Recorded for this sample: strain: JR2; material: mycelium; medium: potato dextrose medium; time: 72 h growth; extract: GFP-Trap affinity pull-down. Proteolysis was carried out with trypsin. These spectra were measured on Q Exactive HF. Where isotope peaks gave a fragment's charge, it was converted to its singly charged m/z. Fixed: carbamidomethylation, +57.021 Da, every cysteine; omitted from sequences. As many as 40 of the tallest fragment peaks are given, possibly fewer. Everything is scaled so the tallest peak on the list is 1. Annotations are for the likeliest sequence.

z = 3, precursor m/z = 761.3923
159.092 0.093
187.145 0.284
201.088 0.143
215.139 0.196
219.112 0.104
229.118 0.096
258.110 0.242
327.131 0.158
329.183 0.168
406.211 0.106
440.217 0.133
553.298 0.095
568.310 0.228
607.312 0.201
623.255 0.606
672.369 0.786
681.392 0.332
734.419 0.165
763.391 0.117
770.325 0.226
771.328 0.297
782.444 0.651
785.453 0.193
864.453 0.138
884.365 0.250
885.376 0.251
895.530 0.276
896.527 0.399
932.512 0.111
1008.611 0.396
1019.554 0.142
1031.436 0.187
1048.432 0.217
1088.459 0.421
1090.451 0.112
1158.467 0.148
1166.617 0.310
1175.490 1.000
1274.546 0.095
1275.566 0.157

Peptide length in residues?
It has 21 residues.

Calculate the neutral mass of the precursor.
(m/z − 1.00728) × 3 = 2281.155 Da.

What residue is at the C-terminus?
That is arginine (R).

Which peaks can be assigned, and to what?
406.211	y4+
623.255	y6+
770.325	y7+
884.365	y8+
1031.436	y9+
1088.459	y10+
1175.490	y11+
1274.546	y12+
215.139	b2+
782.444	b7+
895.530	b8+
1008.611	b9+
1158.467	y11-NH3+
187.145	a2+
229.118	int DI
327.131	int PND
440.217	int PNDI
553.298	int PNDIL
885.376	y8+ iso1

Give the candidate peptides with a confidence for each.
TIIKPNDILVSGFNFGCGSSR
Est. probability: 0.99
Close rivals: none in contention